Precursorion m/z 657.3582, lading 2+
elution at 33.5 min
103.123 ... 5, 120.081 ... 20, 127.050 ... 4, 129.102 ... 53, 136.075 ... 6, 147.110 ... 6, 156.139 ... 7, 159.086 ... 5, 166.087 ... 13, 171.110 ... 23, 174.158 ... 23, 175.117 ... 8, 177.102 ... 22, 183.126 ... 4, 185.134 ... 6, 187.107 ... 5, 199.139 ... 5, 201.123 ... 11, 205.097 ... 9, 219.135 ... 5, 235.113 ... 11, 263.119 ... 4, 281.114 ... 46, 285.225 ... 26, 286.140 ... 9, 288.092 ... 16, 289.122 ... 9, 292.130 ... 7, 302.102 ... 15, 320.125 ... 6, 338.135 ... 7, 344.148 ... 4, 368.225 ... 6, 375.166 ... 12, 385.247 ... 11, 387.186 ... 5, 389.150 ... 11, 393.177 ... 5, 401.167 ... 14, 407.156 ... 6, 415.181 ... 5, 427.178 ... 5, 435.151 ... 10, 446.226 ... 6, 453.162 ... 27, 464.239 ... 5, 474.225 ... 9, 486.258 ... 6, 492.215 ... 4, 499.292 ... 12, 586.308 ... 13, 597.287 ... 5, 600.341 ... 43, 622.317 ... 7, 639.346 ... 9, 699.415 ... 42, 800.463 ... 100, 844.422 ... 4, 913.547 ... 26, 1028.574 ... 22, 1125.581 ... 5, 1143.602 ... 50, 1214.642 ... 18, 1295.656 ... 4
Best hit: VADDLTVTNPLR
Chance of being right: 99%
Modifications: none
Formula: C56H96N16O20
Matched intensity: 41%
Bond coverage: 8 of 11
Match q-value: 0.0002
Stretches of unproven order: T8-L11
Peak labels: y1 175.117 | y5 600.341 | y6 699.415 | y7 800.463 | y8 913.547 | y9 1028.574 | y10 1143.602 | y11 1214.642 | b3 286.140 | b4 401.167 | y3-17 368.225 | y10-18 1125.581 | b6-18 597.287 | TV internal 201.123 | DDL internal 344.148 | ADDL internal 415.181

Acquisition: The sample was digested using trypsin.